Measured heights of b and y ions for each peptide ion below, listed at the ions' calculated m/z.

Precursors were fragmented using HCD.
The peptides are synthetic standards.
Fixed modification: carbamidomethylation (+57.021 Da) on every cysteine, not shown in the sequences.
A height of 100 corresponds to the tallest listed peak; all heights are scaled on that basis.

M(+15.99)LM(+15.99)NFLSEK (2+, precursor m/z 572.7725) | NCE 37
147.113 <67> "y1", 261.127 <32> "b2"
276.155 <25> "y2", 363.187 <100> "y3"
408.162 <7> "b3", 476.271 <43> "y4"
499.255 <4> "y8++", 623.340 <28> "y5"
669.273 <7> "b5", 737.383 <43> "y6"
884.418 <29> "y7", 997.502 <4> "y8"

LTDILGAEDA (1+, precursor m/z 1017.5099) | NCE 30
215.139 <10> "b2", 330.166 <100> "b3"
334.124 <5> "y3", 443.250 <68> "b4"
556.334 <11> "b5", 575.267 <18> "y6"
613.356 <6> "b6", 684.393 <9> "b7"

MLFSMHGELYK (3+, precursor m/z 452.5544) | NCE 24
147.113 <4> "y1", 245.132 <11> "b2"
310.176 <2> "y2", 373.695 <3> "y6++"
423.260 <2> "y3", 439.215 <5> "y7++"
482.731 <15> "y8++", 556.266 <100> "y9++"
609.324 <8> "y5", 612.808 <50> "y10++"
746.383 <7> "y6", 877.424 <3> "y7"
964.456 <5> "y8"

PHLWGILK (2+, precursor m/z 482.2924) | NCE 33
147.113 <44> "y1", 235.119 <100> "b2"
260.197 <29> "y2", 348.203 <13> "b3"
373.281 <4> "y3", 430.302 <16> "y4"
433.766 <70> "y7++", 534.282 <3> "b4"
591.304 <31> "b5", 616.382 <34> "y5"
704.388 <26> "b6", 729.466 <54> "y6"
817.472 <6> "b7", 866.525 <17> "y7"

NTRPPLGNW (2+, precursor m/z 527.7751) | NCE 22
205.097 <75> "y1", 216.098 <20> "b2"
319.140 <21> "y2", 340.198 <2> "b6++"
368.709 <1> "b7++", 372.199 <84> "b3"
376.162 <17> "y3", 425.730 <19> "b8++"
469.252 <3> "b4", 470.754 <4> "y8++"
489.246 <1> "y4", 586.298 <3> "y5"
679.389 <42> "b6", 683.351 <79> "y6"
736.410 <34> "b7", 839.452 <41> "y7"
850.453 <100> "b8", 940.500 <4> "y8"

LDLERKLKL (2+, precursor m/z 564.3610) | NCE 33
132.102 <5> "y1", 229.118 <20> "b2"
260.197 <37> "y2", 329.242 <3> "y5++"
342.202 <4> "b3", 373.281 <3> "y3"
393.763 <9> "y6++", 434.766 <10> "b7++"
450.305 <65> "y7++", 471.245 <4> "b4"
498.814 <100> "b8++", 501.376 <3> "y4"
507.819 <77> "y8++", 627.346 <7> "b5"
657.477 <13> "y5", 755.441 <41> "b6"
786.520 <17> "y6", 868.525 <56> "b7"
899.604 <20> "y7", 996.620 <5> "b8"
1014.631 <31> "y8"

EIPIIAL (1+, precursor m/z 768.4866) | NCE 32
132.102 <3> "y1", 203.139 <13> "y2"
243.134 <48> "b2", 316.223 <37> "y3"
340.187 <68> "b3", 429.307 <3> "y4"
453.271 <77> "b4", 526.360 <100> "y5"
566.355 <20> "b5", 637.392 <10> "b6"